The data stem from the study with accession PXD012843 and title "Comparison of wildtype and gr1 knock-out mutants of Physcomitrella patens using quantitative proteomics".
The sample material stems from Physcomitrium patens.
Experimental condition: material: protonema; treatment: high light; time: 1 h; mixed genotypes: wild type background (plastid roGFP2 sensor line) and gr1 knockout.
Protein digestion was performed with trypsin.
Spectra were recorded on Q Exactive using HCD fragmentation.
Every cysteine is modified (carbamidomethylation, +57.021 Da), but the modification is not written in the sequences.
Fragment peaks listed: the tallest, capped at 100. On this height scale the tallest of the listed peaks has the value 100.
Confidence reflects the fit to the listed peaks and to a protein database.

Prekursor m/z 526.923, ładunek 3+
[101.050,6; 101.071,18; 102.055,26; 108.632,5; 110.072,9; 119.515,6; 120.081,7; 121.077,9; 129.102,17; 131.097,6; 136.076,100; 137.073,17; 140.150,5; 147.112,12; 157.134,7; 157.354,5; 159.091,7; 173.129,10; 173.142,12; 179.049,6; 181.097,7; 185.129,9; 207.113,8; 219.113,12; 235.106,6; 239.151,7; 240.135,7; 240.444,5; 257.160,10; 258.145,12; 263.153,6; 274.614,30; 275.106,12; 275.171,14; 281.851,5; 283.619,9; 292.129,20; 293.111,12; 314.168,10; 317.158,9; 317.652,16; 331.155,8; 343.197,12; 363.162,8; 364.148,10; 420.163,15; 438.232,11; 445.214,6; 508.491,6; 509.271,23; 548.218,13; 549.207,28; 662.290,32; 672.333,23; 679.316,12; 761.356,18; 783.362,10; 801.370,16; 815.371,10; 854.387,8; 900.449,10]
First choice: QGNHEIVEYAYQK, 99%
PTMs: none | Formula: C70H103N19O23 | Calculated mass: 1577.7474 Da | Intensity explained: 69% | Bond coverage: 8 of 12 | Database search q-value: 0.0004
Peaks accounted for: 101.071 a1; 102.055 immonium E; 110.072 immonium H; 129.102 y1-H2O; 136.076 immonium Y; 147.112 y1; 207.113 int. YA-CO; 235.106 int. YA; 257.160 y2-H2O; 258.145 y2-NH3; 274.614 b5-H2O^2; 275.106 b5-NH3^2; 275.171 y2; 283.619 b5^2; 292.129 int. YQ; 293.111 int. EY; 331.155 b6-H2O^2; 364.148 int. EYA; 420.163 b4-NH3; 438.232 y3; 445.214 b8-H2O^2; 509.271 y4; 548.218 b5-H2O; 549.207 b5-NH3; 662.290 b6-NH3; 672.333 y5; 679.316 b6; 761.356 b7-NH3; 783.362 y6-H2O; 801.370 y6; 900.449 y7